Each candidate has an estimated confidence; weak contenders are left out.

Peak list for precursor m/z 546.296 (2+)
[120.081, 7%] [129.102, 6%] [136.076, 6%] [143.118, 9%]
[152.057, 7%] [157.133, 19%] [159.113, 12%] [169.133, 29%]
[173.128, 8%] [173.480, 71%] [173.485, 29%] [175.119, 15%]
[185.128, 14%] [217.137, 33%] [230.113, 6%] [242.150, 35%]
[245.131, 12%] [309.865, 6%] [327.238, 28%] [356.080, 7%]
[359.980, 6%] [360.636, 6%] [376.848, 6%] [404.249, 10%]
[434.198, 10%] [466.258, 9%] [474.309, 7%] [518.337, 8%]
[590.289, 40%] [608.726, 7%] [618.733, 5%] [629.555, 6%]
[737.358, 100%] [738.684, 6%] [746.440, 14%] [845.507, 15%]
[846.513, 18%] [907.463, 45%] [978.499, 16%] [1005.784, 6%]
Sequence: LAGIFGVSGDR - secure, 99%
Mods: none
Chemical formula: C48H78N14O15
Matched intensity: 43%
Bonds covered: 7 of 10
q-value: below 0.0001
Measured neutral mass: 1090.577 Da
Peak assignments: imm. F at 120.081 | a2 at 157.133 | y1 at 175.119 | b2 at 185.128 | b3 at 242.150 | y4 at 434.198 | y6 at 590.289 | y7 at 737.358 | y9 at 907.463 | y10 at 978.499

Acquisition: Species: Chlamydomonas reinhardtii. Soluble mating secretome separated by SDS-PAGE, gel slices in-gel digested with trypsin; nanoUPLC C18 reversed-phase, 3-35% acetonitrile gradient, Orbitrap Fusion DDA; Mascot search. Protease for the digest: trypsin. Instrument: Orbitrap Fusion; fragmentation: HCD.